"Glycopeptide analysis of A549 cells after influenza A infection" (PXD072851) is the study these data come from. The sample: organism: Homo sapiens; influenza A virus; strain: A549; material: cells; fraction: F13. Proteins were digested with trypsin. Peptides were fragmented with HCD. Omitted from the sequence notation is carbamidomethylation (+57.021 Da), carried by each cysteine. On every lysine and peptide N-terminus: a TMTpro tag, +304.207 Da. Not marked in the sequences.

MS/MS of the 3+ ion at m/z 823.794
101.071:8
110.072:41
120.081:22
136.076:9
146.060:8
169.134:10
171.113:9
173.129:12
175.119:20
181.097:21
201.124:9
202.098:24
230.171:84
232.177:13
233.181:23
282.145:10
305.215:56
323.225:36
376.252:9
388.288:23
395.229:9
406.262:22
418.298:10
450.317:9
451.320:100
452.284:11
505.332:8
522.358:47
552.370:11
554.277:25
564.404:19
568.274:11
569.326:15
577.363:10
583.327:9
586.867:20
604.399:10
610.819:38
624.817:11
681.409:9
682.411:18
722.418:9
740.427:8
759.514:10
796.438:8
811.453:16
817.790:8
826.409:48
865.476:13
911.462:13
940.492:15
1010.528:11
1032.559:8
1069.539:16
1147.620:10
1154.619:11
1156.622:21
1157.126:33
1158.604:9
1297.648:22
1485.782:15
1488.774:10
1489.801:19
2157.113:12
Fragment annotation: 136.076: Y immonium; 305.215: cleaved tag; 406.262: b1; 451.320: y1; 505.332: y2-NH3; 522.358: y2; 569.326: b2; 586.867: y4++; 682.411: b3; 722.418: y3-H2O; 740.427: y3; 811.453: b4; 817.790: prec-H2O+++; 865.476: b9++; 940.492: b5; 1032.559: y11++; 1069.539: b6; 1297.648: b8
ID: TYLEEELDKW[+31.9898]AK (90%)
Modifications: dioxidation on W10
Molecular formula: C94[13C]21H180N18[15N]6O34
Explained intensity: 34%
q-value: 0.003
From protein: Kynureninase (KYNU, Q16719)
Organism: Homo sapiens
Neutral mass: 2468.360 Da